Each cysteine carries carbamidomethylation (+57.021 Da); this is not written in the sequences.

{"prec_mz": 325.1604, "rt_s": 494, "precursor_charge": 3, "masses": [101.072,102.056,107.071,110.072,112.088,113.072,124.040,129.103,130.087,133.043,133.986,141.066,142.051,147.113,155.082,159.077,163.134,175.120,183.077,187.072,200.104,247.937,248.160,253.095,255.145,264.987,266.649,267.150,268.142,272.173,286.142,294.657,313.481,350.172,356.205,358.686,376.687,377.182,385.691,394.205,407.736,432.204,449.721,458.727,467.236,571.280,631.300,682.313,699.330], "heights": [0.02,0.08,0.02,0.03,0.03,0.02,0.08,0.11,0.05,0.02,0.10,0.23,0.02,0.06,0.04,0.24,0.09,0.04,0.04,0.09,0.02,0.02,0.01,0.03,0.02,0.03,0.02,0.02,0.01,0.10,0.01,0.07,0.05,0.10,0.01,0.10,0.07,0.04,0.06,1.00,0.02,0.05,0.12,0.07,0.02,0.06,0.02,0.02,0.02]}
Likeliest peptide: GEAQRCPR (0.99)
PTMs: only the fixed ones; Precursor error: +3.5 ppm; Bonds covered: 7 of 7; Species: Homo sapiens; Measured neutral mass: 972.459 Da
Identified fragments: 101.072: Imm-Q | 102.056: Imm-E | 112.088: Imm-R-NH3 | 133.043: Imm-C(cam) | 159.077: a2 | 175.120: y1 | 187.072: b2 | 200.104: AQ internal | 255.145: y2-NH3 | 272.173: y2 | 286.142: y4-NH3²⁺ | 294.657: y4²⁺ | 350.172: y5-NH3²⁺ | 356.205: AQR internal | 358.686: y5²⁺ | 385.691: y6-NH3²⁺ | 394.205: y6²⁺ | 432.204: y3 | 449.721: y7-H2O²⁺ | 458.727: y7²⁺ | 571.280: y4-NH3

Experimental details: The specimen is from Homo sapiens. Recorded for this sample: material: colorectal tissue, microdissected cells (FFPE); clinical group: cancer. For digestion, trypsin was used. The data were collected using HCD fragmentation.